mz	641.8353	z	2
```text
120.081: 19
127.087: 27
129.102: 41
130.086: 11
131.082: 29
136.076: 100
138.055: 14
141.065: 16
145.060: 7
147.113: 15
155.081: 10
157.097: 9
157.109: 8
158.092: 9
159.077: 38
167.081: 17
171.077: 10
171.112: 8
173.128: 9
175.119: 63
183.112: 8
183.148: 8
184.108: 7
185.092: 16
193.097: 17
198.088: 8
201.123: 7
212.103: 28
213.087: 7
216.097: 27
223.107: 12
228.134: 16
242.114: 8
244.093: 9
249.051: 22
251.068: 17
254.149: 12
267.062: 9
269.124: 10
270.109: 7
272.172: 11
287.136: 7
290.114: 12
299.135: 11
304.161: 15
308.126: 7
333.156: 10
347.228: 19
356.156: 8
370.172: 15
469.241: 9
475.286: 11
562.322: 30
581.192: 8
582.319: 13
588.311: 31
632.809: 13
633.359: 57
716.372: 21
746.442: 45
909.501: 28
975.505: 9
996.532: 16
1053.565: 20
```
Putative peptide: ASAGSYIASQTVK 99%
Mods: none
Mass error: -0.3 ppm
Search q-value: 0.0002
Species: Salpingoeca rosetta
Peak labels:
129.102: y1-H2O
130.086: y1-NH3
131.082: a2
136.076: imm(Y)
141.065: b2-H2O
145.060: internal GS
147.113: y1
159.077: b2
173.128: internal TV-CO
183.112: internal TV-H2O
198.088: internal SQ-H2O
201.123: internal TV
212.103: b3-H2O
216.097: internal SQ
269.124: b4-H2O
287.136: b4
290.114: internal GSY-H2O
308.126: internal GSY
347.228: y3
356.156: b5-H2O
475.286: y4
562.322: y5
633.359: y6
746.442: y7
909.501: y8
996.532: y9
1053.565: y10

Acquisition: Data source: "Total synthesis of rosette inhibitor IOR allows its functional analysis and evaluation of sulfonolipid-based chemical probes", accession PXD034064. The study examines the function and protein binding partners of the bacterial sulfonolipid IOR-1A, an inhibitor of rosette formation in the choanoflagellate Salpingoeca rosetta. Synthetic photoaffinity IOR probes were applied to live cells or lysates of S. rosetta and of the bacteria Algoriphagus machipongonensis and Echinicola pacifica. After UV crosslinking, probe-bound proteins were enriched and identified by chemical proteomics. The protein sample was treated with trypsin for digestion.